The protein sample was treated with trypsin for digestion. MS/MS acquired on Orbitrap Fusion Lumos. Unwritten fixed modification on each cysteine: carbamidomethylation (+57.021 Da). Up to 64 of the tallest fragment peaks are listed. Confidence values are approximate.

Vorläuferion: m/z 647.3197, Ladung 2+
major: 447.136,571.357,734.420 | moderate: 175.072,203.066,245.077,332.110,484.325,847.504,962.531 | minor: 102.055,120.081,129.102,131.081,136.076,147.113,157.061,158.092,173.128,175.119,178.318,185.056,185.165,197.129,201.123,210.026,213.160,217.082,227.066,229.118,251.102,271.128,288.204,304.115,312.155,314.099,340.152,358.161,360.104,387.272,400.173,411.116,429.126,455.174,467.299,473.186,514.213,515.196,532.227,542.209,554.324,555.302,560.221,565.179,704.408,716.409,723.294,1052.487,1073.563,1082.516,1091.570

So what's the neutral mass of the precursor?
1292.625 Da, found by subtracting 1.00728 from the m/z and multiplying the difference by 2.

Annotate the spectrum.
imm(E) = 102.055; imm(Y) = 136.076; y1-NH3 = 158.092; a2 = 175.072; y1 = 175.119; b2-H2O = 185.056; internal VL-CO = 185.165; internal PV = 197.129; internal DI-CO = 201.123; b2 = 203.066; internal VL = 213.160; internal DE-CO = 217.082; internal DE-H2O = 227.066; internal DI = 229.118; internal DE = 245.077; internal YS = 251.102; y2 = 288.204; a3 = 304.115; b3-H2O = 314.099; b3 = 332.110; internal EDI-H2O = 340.152; internal EDI = 358.161; internal DED = 360.104; y3 = 387.272; b4-H2O = 429.126; b4 = 447.136; y4-NH3 = 467.299; internal DEDI = 473.186; y4 = 484.325; a5 = 532.227; b5-H2O = 542.209; b5 = 560.221; y5 = 571.357; y6-H2O = 716.409; y6 = 734.420; y7 = 847.504; y8 = 962.531; y9-H2O = 1073.563; y9 = 1091.570

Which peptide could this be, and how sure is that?
SDEDIYSPVLR
Chance of being right: 99%